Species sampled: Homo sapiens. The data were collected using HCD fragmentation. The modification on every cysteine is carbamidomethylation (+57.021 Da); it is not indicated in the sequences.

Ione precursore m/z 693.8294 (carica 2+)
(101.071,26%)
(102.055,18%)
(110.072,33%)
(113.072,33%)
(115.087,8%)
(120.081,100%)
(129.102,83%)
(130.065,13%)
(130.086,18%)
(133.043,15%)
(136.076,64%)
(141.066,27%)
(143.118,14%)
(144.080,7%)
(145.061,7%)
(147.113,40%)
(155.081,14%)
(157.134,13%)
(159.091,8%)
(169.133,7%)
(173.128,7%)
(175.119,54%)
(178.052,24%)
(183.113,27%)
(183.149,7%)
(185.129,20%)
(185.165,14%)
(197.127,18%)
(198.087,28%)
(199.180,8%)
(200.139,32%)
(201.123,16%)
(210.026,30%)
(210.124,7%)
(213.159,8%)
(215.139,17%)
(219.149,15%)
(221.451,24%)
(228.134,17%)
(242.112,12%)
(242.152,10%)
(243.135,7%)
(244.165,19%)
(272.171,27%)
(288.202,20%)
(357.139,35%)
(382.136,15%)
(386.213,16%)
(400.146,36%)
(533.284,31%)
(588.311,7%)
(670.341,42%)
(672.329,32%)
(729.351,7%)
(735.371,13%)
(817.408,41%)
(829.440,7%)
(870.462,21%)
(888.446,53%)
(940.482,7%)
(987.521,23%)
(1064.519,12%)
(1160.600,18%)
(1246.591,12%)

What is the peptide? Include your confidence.
(carb)-PGSDVAFHFNPR
Reliability: secure

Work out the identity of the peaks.
110.072: Imm-H; 113.072: a1; 120.081: Imm-F; 141.066: b1; 175.119: y1; 198.087: b2; 272.171: y2; 382.136: b4-H2O; 386.213: y3; 400.146: b4; 533.284: y4; 670.341: y5; 817.408: y6; 888.446: y7; 987.521: y8; 1246.591: y11

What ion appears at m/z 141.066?
mz=141.066; ion=b1; description=the first residue (P), charge 1+

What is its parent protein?
Galectin-4 (LGALS4, P56470), residues 56 to 67.